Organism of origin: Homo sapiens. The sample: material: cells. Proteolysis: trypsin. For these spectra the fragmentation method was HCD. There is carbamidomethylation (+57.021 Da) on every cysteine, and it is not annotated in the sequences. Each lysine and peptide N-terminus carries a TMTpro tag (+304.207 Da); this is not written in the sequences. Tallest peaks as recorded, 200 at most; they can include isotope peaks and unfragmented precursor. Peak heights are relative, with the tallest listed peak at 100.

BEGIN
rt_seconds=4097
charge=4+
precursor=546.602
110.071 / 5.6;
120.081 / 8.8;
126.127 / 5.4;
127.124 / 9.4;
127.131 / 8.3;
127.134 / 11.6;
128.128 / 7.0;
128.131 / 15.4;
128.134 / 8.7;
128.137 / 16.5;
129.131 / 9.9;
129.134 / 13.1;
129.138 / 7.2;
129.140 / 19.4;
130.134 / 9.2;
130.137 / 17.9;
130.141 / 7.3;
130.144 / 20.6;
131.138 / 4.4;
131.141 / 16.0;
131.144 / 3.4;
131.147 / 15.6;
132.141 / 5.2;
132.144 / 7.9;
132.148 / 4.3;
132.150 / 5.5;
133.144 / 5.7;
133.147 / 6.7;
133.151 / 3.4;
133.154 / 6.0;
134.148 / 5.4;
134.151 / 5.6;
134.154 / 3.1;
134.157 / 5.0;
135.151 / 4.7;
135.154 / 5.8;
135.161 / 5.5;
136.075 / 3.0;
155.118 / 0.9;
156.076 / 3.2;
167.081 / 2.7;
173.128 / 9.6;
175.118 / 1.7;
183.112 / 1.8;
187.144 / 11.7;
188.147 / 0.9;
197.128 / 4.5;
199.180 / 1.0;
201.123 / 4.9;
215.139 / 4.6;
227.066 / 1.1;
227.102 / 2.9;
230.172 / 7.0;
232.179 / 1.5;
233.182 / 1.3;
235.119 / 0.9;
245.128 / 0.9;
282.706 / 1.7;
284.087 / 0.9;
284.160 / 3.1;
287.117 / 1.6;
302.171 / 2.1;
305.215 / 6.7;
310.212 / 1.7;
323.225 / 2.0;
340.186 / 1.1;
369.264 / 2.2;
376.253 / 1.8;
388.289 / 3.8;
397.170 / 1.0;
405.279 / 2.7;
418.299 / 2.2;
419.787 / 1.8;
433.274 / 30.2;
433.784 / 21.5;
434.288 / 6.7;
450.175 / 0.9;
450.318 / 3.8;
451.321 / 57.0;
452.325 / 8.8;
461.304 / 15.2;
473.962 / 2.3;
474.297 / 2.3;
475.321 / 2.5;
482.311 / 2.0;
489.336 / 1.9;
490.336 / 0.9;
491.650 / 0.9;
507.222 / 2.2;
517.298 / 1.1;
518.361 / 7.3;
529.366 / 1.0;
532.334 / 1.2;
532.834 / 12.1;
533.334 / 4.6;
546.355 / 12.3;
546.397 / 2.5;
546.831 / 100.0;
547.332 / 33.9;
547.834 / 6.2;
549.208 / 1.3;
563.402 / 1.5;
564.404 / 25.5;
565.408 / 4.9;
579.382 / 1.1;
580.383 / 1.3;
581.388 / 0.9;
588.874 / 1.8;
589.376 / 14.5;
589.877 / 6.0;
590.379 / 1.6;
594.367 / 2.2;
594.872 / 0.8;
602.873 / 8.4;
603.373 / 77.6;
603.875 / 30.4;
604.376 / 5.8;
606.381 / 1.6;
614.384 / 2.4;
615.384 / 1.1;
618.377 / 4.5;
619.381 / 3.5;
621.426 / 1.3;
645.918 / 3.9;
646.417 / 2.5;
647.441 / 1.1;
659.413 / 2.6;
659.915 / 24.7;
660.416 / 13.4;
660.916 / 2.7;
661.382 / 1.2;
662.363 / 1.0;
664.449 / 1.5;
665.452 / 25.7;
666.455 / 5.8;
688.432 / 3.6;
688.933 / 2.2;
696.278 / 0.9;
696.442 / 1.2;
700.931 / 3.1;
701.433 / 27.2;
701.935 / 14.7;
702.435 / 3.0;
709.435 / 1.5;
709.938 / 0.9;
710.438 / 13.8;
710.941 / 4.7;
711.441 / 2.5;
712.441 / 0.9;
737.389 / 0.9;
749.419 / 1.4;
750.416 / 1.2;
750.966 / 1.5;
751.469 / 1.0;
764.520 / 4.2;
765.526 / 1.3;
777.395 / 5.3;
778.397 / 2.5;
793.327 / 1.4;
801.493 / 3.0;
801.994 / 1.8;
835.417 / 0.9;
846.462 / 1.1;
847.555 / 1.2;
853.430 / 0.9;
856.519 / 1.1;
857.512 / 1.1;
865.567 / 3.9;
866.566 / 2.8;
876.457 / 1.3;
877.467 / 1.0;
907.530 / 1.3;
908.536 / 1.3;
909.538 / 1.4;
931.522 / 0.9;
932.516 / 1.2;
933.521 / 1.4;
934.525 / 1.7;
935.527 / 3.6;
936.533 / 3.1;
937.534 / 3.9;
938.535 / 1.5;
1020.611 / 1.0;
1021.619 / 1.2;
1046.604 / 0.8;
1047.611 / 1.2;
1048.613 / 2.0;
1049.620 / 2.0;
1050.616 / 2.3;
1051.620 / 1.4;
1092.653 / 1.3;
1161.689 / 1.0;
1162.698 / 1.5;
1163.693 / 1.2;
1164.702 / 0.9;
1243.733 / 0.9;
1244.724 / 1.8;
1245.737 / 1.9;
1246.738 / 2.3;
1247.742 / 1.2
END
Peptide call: KEPEIITVTLK, probability 0.99
Molecular formula: C82[13C]21H178N16[15N]6O27; Calculated monoisotopic mass: 2182.3758 Da; Matched intensity: 63%; Bonds covered: 10 of 10; Protein: Afadin (AFDN, P55196); Residues whose order the peaks leave open: none
Interpreted peaks: tag reporter (126.127), tag reporter (127.124), tag reporter (127.131), tag reporter (127.134), tag reporter (128.128), tag reporter (128.131), tag reporter (128.134), tag reporter (128.137), tag reporter (129.131), tag reporter (129.134), tag reporter (129.138), tag reporter (129.140), tag reporter (130.134), tag reporter (130.137), tag reporter (130.141), tag reporter (130.144), tag reporter (131.138), tag reporter (131.141), tag reporter (131.144), tag reporter (131.147), tag reporter (132.141), tag reporter (132.144), tag reporter (132.148), tag reporter (132.150), tag reporter (133.144), tag reporter (133.147), tag reporter (133.151), tag reporter (133.154), tag reporter (134.148), tag reporter (134.151), tag reporter (134.154), tag reporter (134.157), tag reporter (135.151), tag reporter (135.154), tag reporter (135.161), int(TV-CO) (173.128), int(TV-H2O) (183.112), int(IT-CO) (187.144), int(IT-CO) isotope (188.147), int(IT-H2O) (197.128), int(TV) (201.123), int(IT) (215.139), int(EP) (227.102), y2++ (282.706), int(TVT-H2O) (284.160), int(TVT) (302.171), cleaved tag (305.215), int(PEI) (340.186), b1++ (369.264), b2++ (433.784), b2++ isotope (434.288), y1+ (451.321), y1+ isotope (452.325), b3++ (482.311), y2-H2O+ (546.397), y2+ (564.404), y2+ isotope (565.408), b5-H2O++ (594.367), b5-H2O++ isotope (594.872), b5++ (603.373), b5++ isotope (603.875), b5++ 2nd isotope (604.376), y3-H2O+ (647.441), y9++ (659.413), b6++ (659.915), b6++ isotope (660.416), b6++ 2nd isotope (660.916), y3+ (665.452), y3+ isotope (666.455), b7-H2O++ (701.433), b7-H2O++ isotope (701.935), b7-H2O++ 2nd isotope (702.435), b7++ (710.438), b7++ isotope (710.941), b7++ 2nd isotope (711.441), b8-H2O++ (750.966), b8-H2O++ isotope (751.469), y4+ (764.520), y4+ isotope (765.526), b9-H2O++ (801.493), b9-H2O++ isotope (801.994), y5-H2O+ (847.555), y5+ (865.567), y5+ isotope (866.566), b4+ (1092.653)